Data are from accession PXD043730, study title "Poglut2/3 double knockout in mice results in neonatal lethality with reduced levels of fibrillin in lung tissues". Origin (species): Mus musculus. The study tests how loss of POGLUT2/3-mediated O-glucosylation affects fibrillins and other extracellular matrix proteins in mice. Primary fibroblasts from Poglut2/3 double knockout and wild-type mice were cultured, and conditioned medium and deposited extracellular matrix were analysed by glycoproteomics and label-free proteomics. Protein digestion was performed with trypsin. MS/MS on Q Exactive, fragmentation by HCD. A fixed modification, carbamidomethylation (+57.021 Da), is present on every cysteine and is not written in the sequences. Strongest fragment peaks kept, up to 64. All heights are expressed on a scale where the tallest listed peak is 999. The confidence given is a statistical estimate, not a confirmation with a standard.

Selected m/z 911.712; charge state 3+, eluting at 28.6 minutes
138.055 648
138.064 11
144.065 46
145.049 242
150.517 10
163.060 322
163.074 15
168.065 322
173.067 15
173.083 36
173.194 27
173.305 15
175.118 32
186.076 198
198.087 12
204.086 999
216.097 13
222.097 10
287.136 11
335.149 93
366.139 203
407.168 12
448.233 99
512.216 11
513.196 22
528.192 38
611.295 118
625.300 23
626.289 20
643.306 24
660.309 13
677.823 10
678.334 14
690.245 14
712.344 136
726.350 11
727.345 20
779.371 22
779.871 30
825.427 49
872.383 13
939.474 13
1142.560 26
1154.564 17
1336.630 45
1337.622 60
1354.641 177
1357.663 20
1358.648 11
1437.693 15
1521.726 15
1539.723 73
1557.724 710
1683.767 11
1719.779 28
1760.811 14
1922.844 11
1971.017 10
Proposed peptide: EASQN[Glycan:HexNAc2Hex6]LTYICR
Match confidence: very likely
Molecular formula: C108H177N19O60S
Calculated monoisotopic mass: 2732.1104 Da
Share of listed intensity explained: 79%
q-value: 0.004
Protein: Collagen alpha-2(V) chain (Col5a2, Q3U962)
Taxon: Mus musculus
Residues whose order the peaks leave open: E1-A2, S3-Q4
Peak annotations: 138.055 -> oxonium HexNAc fragment, 144.065 -> oxonium HexNAc fragment, 168.065 -> oxonium HexNAc-2H2O, 175.118 -> y1, 186.076 -> oxonium HexNAc-H2O, 198.087 -> internal SQ-H2O, 204.086 -> oxonium HexNAc, 216.097 -> internal SQ, 287.136 -> internal ASQ, 335.149 -> y2, 366.139 -> oxonium HexHexNAc, 448.233 -> y3, 512.216 -> b5-H2O, 513.196 -> b5-NH3, 528.192 -> oxonium Hex2HexNAc, 611.295 -> y4, 625.300 -> b6-H2O, 643.306 -> b6, 677.823 -> Y0++, 712.344 -> y5, 726.350 -> b7-H2O, 779.371 -> Y1++, 779.871 -> Y1++ isotope, 825.427 -> y6, 939.474 -> y7, 1154.564 -> y9, 1354.641 -> Y0, 1557.724 -> Y1, 1760.811 -> Y2, 1922.844 -> Y3